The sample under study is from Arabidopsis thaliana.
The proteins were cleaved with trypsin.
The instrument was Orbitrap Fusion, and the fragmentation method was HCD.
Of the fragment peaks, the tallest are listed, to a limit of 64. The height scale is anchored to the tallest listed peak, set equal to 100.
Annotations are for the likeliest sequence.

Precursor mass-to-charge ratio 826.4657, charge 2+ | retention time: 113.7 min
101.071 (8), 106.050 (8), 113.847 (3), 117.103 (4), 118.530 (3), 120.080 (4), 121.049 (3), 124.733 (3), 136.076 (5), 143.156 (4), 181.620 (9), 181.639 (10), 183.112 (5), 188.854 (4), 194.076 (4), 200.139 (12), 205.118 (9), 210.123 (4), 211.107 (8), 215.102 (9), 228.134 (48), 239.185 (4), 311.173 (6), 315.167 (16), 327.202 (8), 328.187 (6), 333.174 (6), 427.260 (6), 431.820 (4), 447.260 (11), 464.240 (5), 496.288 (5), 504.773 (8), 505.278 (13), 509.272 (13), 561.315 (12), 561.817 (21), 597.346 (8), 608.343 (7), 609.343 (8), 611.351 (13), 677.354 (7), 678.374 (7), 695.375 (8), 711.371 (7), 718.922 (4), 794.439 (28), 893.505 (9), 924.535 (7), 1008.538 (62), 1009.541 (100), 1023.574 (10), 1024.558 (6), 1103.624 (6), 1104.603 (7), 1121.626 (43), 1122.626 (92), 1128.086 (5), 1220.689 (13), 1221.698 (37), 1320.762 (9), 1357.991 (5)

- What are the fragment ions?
  106.05 y1
205.12 y2
333.17 y3
509.27 b5
608.34 b6
695.38 b7
794.44 b8
893.51 b9
1008.54 b10
1121.63 b11
1220.69 b12
315.17 y3-H2O
677.35 b7-H2O
1103.62 b11-H2O
1104.60 b11-NH3
311.17 internal PNV
327.20 internal VVQ
328.19 internal VDL
101.07 Imm-Q

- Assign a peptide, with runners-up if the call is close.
  VPTPNVSVVDLVVQVS
Confidence: very strong, 99%